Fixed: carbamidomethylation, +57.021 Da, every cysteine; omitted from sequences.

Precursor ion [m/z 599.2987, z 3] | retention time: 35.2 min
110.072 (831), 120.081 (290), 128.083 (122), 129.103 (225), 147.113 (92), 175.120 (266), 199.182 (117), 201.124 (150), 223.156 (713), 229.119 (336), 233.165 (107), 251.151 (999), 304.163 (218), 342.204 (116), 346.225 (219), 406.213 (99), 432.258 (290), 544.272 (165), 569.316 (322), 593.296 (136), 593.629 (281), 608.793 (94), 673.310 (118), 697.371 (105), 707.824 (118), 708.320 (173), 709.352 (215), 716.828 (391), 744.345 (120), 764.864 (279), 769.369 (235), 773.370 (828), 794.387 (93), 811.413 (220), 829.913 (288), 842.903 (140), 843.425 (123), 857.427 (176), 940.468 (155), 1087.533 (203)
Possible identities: {"HLLSEEFENQHKER": "firm, 99%"}
Mods: none | Elemental formula: C77H118N24O26 | Precursor error: +5.2 ppm | Protein's organism: Homo sapiens | Observed mass: 1794.874 Da | Order not shown by the fragments: none
Peak annotations:
- b2, 251.151
- imm H, 110.072
- y12 2+, 773.370
- a2, 223.156
- y11 2+, 716.828
- y4, 569.316
- imm F, 120.081
- y3, 432.258
- y13 2+, 829.913
- precursor-NH3 3+, 593.629
- y12-NH3 2+, 764.864
- y1, 175.120
- y6, 811.413
- b3-H2O, 346.225
- y2, 304.163
- b6, 709.352
- y8, 1087.533
- y11-NH3 2+, 708.320
- y8 2+, 544.272
- y7, 940.468
- int(LS), 201.124
- precursor-H2O 3+, 593.296
- y11-H2O 2+, 707.824
- y10 2+, 673.310
- y5, 697.371
- y6 2+, 406.213
- y9 2+, 608.793
- y6-NH3, 794.387

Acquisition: Sample origin: Homo sapiens. Fragmentation = HCD.